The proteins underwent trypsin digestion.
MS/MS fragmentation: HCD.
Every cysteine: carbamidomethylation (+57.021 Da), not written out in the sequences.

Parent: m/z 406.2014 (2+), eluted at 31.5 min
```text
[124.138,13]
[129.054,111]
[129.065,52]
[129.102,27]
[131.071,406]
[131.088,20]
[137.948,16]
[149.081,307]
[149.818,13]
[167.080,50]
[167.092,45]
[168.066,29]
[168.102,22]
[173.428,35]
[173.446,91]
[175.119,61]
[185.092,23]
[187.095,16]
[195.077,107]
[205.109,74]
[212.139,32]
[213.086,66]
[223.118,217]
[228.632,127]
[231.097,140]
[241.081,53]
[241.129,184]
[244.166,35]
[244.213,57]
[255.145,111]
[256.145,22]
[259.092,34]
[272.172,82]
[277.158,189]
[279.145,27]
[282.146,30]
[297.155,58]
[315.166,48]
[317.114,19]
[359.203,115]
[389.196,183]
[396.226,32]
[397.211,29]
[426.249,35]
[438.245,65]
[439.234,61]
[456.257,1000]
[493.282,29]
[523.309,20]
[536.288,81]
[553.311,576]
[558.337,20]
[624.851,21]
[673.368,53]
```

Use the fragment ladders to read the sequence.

Taking the precursor at m/z 406.2014 with its charge of 2+, we get a neutral mass of 810.388 Da.

y series read C-terminus first; origin at water plus a proton (19.018):
y1 175.119: +156.101 = R
y2 272.172: +97.053 = P
y3 359.203: +87.031 = S
y4 456.257: +97.054 = P
y5 553.311: +97.054 = P
Delta (MH+ - last y): 258.08 = a gap consistent with E + E

What the steps support is (258.08 Da)PPSPR; they leave the rest open.

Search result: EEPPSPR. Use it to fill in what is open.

EE accounts for the 258.08 gap (calc. 258.085).
The whole peptide comes to 810.387 Da, against 810.388 measured.

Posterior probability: 0.98
Ion assignments:
175.119	y1
272.172	y2
359.203	y3
456.257	y4
228.632	y4 2+
553.311	y5
277.158	y5 2+
259.092	b2
255.145	y2-NH3
438.245	y4-H2O
439.234	y4-NH3
536.288	y5-NH3
241.081	b2-H2O
231.097	a2
167.080	int(PS-H2O)
185.092	int(PS)
282.146	int(PPS)